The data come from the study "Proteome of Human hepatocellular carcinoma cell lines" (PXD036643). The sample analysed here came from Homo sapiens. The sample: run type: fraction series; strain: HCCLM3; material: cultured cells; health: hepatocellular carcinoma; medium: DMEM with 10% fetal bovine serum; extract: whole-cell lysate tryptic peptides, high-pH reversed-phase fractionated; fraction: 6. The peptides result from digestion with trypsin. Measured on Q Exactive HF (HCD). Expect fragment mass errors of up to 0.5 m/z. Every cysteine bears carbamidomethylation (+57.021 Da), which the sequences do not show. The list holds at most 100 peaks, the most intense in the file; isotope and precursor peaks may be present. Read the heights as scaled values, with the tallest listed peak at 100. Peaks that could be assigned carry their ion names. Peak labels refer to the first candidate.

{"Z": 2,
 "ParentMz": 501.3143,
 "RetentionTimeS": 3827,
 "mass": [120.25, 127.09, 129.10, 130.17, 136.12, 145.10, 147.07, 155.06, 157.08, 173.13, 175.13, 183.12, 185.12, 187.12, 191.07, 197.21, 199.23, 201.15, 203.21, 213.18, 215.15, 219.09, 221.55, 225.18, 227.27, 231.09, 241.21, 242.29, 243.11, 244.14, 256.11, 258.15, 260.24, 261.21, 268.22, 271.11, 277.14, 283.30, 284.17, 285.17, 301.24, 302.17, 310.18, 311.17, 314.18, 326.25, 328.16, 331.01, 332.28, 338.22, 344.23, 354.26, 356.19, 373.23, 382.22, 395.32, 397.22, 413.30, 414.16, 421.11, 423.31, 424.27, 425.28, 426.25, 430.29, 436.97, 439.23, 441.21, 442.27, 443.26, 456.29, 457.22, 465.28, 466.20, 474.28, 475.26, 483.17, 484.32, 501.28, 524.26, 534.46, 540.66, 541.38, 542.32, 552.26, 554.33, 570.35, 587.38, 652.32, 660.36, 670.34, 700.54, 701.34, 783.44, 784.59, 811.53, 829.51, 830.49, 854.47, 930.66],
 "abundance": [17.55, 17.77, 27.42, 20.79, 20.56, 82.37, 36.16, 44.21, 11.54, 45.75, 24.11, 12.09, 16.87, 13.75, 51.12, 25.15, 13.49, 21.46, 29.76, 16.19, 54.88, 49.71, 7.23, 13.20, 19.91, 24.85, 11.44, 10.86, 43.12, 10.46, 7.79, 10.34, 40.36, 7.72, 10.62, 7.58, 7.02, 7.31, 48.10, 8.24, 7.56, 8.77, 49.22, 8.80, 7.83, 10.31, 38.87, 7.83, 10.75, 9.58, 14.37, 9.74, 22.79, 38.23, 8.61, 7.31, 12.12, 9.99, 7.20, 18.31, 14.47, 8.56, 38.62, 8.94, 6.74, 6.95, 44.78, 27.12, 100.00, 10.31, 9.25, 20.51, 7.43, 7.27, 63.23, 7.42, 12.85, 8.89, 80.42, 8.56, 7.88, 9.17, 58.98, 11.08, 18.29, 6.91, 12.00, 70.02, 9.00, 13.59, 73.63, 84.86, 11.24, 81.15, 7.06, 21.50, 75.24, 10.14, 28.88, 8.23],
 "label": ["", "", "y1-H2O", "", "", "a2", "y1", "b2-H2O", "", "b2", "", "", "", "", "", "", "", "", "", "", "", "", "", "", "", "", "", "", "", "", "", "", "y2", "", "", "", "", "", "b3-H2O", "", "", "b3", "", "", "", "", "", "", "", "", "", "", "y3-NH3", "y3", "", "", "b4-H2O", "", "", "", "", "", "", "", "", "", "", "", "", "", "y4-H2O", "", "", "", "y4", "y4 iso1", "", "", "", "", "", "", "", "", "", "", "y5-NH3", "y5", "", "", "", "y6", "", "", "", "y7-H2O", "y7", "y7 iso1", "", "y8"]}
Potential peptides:
#1 ATELLTLLK (99%)
PTMs: none | Calculated mass: 1000.6168 Da | Explained intensity: 32% | Cleavages seen: 8 of 8 | Source protein: AP-5 complex subunit zeta-1 (AP5Z1, O43299) | Location: 751-759 | Precursor neutral mass: 1000.614 Da | Order taken from the database: none